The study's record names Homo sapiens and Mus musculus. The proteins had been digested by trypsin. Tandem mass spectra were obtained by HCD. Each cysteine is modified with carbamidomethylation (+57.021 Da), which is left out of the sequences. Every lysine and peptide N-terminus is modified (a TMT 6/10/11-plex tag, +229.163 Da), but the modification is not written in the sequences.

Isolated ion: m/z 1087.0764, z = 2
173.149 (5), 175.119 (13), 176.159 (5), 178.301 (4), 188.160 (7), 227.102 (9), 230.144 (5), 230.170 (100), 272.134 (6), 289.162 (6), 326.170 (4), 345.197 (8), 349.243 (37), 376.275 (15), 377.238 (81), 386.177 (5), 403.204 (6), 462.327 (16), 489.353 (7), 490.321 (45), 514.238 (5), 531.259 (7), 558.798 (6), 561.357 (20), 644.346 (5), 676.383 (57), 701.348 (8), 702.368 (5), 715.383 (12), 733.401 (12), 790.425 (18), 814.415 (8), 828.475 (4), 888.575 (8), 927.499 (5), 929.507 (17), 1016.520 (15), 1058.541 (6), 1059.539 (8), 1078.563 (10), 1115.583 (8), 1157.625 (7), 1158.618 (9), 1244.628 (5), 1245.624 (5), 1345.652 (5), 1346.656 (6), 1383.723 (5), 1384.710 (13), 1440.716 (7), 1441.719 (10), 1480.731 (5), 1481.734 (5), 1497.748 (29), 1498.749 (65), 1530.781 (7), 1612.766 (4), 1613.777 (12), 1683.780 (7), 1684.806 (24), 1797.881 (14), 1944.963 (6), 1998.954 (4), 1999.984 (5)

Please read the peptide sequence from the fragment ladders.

Taking the precursor at m/z 1087.0764 with its charge of 2+, we get a neutral mass of 2172.138 Da.

From a start of water plus a proton (19.018), the y ions read from the C-terminal end:
y1 175.119: +156.101 = R
y2 289.162: +114.043 = N
y3 403.204: +114.042 = N
y4 531.259: +128.055 = Q
y5 644.346: +113.087 = L/I
y6 715.383: +71.037 = A
y7 828.475: +113.092 = L/I
y8 929.507: +101.032 = T
y9 1058.541: +129.034 = E
y10 1157.625: +99.084 = V
y12 1383.723: +226.098 = a gap (could be E + P, in either order)
y? 1497.748: +114.025 = possibly N, or G + G
y? 1612.766: +115.018 = D
From the end of the y ladder to the whole peptide (MH+): 560.38 = a gap of unknown composition

In the b series, reading runs from the N-terminus and begins at a proton (1.007):
b1 377.238: +376.231 = F with the terminal +229.16
b2 490.321: +113.083 = L/I
b3 561.357: +71.036 = A
b4 676.383: +115.026 = D
b5 733.401: +57.018 = G
b6 790.425: +57.024 = G
b8 1016.520: +226.095 = a gap (could be E + P, in either order)
b9 1115.583: +99.063 = V
b10 1244.628: +129.045 = E

These singly charged ions give only part of the sequence: FLADGG[226.095 Da]VETLALQNNR. Mass does not tell L from I, so L stands for either.

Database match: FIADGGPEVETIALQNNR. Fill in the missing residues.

PE weighs 226.095, for the gap of 226.095.
The peptide's calculated mass is 2172.138 Da.

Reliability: almost certain, 99%
Labelled peaks:
| m/z | ion |
|---|---|
| 175.119 | y1 |
| 227.102 | internal PE |
| 230.170 | intact tag |
| 272.134 | y2-NH3 |
| 289.162 | y2 |
| 326.170 | internal PEV |
| 349.243 | a1 |
| 377.238 | b1 |
| 386.177 | y3-NH3 |
| 403.204 | y3 |
| 462.327 | a2 |
| 490.321 | b2 |
| 514.238 | y4-NH3 |
| 531.259 | y4 |
| 561.357 | b3 |
| 644.346 | y5 |
| 676.383 | b4 |
| 715.383 | y6 |
| 733.401 | b5 |
| 790.425 | b6 |
| 828.475 | y7 |
| 929.507 | y8 |
| 1016.520 | b8 |
| 1058.541 | y9 |
| 1078.563 | precursor-NH3++ |
| 1115.583 | b9 |
| 1157.625 | y10 |
| 1158.618 | y10 13C |
| 1244.628 | b10 |
| 1245.624 | b10 13C |
| 1383.723 | y12 |
| 1440.716 | y13 |
| 1441.719 | y13 13C |
| 1480.731 | y14-NH3 |
| 1481.734 | y14-NH3 13C |
| 1497.748 | y14 |
| 1612.766 | y15 |